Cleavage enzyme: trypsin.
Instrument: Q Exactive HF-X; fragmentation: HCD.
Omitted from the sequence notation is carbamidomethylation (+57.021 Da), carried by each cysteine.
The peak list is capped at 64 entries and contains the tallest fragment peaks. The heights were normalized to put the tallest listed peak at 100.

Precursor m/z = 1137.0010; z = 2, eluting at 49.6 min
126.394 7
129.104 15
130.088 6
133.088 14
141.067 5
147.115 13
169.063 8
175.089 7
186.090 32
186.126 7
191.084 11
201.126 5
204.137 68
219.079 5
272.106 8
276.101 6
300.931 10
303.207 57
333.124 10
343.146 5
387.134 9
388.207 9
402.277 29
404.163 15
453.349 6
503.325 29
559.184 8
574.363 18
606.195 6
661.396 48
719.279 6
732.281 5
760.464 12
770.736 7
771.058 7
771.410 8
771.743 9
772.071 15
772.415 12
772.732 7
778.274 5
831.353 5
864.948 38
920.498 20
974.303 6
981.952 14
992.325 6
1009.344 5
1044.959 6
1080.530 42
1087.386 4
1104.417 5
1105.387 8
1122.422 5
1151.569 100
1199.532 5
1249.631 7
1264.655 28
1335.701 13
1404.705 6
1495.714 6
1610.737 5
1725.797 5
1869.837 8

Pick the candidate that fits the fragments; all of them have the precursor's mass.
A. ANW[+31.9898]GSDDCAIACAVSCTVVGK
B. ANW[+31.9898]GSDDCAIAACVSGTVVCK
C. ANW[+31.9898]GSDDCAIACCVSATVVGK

(C)

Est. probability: 90%
Ion assignments:
* 147.115 = y1 +K
* 204.137 = y2 +G
* 303.207 = y3 +V
* 402.277 = y4 +V
* 503.325 = y5 +T
* 574.363 = y6 +A
* 661.396 = y7 +S
* 760.464 = y8 +V
* 920.498 = y9 +C
* 1080.530 = y10 +C
* 1151.569 = y11 +A
* 1264.655 = y12 +I
* 1335.701 = y13 +A
* 1495.714 = y14 +C
* 1725.797 = y16 +DD
* 1869.837 = y18 +GS
* 186.090 = b2 +AN
* 404.163 = b3 +W[+31.9898]
* 778.274 = b7
* 1009.344 = b9 +CA
* 1122.422 = b10 +I
* 129.104 = y1-H2O
* 130.088 = y1-NH3
* 186.126 = y2-H2O
* 169.063 = b2-NH3
* 387.134 = b3-NH3
* 992.325 = b9-NH3
* 1104.417 = b10-H2O
* 201.126 = TV internal
* 276.101 = W[+31.9898]G internal
* 333.124 = NW[+31.9898] internal